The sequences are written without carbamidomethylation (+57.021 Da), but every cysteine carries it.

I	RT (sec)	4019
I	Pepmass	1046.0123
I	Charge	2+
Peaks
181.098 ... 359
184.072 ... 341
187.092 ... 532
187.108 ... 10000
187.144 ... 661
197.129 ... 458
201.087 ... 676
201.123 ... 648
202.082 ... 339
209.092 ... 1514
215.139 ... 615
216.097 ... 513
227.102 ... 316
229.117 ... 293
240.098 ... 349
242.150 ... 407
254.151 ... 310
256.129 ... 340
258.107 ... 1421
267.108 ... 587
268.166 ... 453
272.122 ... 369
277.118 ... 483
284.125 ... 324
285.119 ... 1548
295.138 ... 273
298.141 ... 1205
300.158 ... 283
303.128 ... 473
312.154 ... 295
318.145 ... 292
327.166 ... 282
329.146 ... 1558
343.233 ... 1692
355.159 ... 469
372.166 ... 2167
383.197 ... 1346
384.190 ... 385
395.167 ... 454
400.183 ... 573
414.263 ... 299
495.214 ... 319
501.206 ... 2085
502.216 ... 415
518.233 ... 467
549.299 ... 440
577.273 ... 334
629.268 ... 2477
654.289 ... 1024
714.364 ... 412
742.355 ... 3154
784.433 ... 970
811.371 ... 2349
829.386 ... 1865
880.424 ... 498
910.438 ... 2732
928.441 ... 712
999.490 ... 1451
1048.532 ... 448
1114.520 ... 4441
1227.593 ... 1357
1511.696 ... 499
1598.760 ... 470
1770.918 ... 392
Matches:
1. AYHEQLSVADITNSVFEPA	99%
Elemental formula: C93H139N23O32 | Monoisotopic mass: 2089.9956 Da | Mass error: +6.9 ppm | Matched intensity: 74% | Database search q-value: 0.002 | Protein: Tubulin alpha chain (LMXM_13_0280, E9AP62) | Location: 378-396 | Taxon: Leishmania mexicana | Order taken from the database: A1-H3, T12-E17, P18-A19
Peak assignments: {"187.108": "y(2)", "372.166": "b(3)", "501.206": "b(4)", "629.268": "b(5)", "742.355": "b(6)", "829.386": "b(7)", "928.441": "b(8)", "999.490": "b(9)", "1114.520": "b(10)", "1227.593": "b(11)", "298.141": "y(3)-H2O", "811.371": "b(7)-H2O", "910.438": "b(8)-H2O", "1511.696": "b(14)-H2O", "184.072": "internal NS-H2O", "187.144": "internal IT-CO", "197.129": "internal IT-H2O", "201.123": "internal LS", "202.082": "internal NS", "209.092": "internal EP-H2O", "215.139": "internal IT", "216.097": "internal TN", "227.102": "internal EP", "229.117": "internal DI", "240.098": "internal EQ-H2O", "242.150": "internal QL", "258.107": "internal EQ", "267.108": "internal HE", "277.118": "internal FE", "285.119": "internal TNS-H2O", "300.158": "internal ADI", "303.128": "internal TNS", "395.167": "internal HEQ"}

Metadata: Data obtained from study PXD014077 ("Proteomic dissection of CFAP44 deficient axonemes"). Material from Leishmania mexicana MHOM/GT/2001/U1103 was analysed. Recorded for this sample: strain: MHOM/GT/2001/U1103 Cas9 T7; material: flagellar skeletons (axonemes) of promastigotes; genotype: parental (Cas9 T7); extract: detergent- and salt-insoluble flagellar skeleton fraction. Protein cleavage by trypsin. Instrument = Q Exactive; fragmentation = HCD.